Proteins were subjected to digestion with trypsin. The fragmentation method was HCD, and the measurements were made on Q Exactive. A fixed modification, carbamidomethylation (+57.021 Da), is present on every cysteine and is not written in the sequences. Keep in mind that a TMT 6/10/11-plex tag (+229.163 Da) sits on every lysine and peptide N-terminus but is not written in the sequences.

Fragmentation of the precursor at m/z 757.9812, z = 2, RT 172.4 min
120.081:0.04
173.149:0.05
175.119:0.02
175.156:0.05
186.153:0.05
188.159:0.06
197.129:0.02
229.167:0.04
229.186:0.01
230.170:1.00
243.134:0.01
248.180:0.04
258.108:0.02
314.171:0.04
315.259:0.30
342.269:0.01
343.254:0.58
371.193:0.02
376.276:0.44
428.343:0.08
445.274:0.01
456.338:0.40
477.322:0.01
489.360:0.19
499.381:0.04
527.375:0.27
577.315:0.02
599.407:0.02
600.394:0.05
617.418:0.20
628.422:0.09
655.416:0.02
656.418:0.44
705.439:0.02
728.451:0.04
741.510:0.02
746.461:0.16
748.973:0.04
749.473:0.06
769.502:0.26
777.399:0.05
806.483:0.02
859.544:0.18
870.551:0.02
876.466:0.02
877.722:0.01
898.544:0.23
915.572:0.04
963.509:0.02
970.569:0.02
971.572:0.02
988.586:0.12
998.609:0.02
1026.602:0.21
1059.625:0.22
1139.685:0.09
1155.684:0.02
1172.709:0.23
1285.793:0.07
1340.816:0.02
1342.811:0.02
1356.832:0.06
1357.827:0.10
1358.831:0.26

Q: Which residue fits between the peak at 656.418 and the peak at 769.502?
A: The gap amounts to 113.084; the matching residue is leucine or isoleucine (L/I) at residue mass 113.084.

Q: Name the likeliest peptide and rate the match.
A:
* LLAELEQLK | 99%

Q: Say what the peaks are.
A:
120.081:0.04 ?
173.149:0.05 ?
175.119:0.02 ?
175.156:0.05 ?
186.153:0.05 ?
188.159:0.06 ?
197.129:0.02 ?
229.167:0.04 ?
229.186:0.01 ?
230.170:1.00 cleaved tag
243.134:0.01 internal-EL
248.180:0.04 ?
258.108:0.02 internal-EQ
314.171:0.04 internal-LAE
315.259:0.30 a1
342.269:0.01 ?
343.254:0.58 b1
371.193:0.02 internal-LEQ
376.276:0.44 y1
428.343:0.08 a2
445.274:0.01 ?
456.338:0.40 b2
477.322:0.01 ?
489.360:0.19 y2
499.381:0.04 a3
527.375:0.27 b3
577.315:0.02 ?
599.407:0.02 y3-H2O
600.394:0.05 y3-NH3
617.418:0.20 y3
628.422:0.09 a4
655.416:0.02 ?
656.418:0.44 b4
705.439:0.02 ?
728.451:0.04 y4-H2O
741.510:0.02 a5
746.461:0.16 y4
748.973:0.04 precursor-H2O²⁺
749.473:0.06 precursor-NH3²⁺
769.502:0.26 b5
777.399:0.05 ?
806.483:0.02 ?
859.544:0.18 y5
870.551:0.02 a6
876.466:0.02 ?
877.722:0.01 ?
898.544:0.23 b6
915.572:0.04 ?
963.509:0.02 ?
970.569:0.02 y6-H2O
971.572:0.02 y6-H2O M+1
988.586:0.12 y6
998.609:0.02 a7
1026.602:0.21 b7
1059.625:0.22 y7
1139.685:0.09 b8
1155.684:0.02 y8-NH3
1172.709:0.23 y8
1285.793:0.07 ?
1340.816:0.02 ?
1342.811:0.02 ?
1356.832:0.06 ?
1357.827:0.10 ?
1358.831:0.26 ?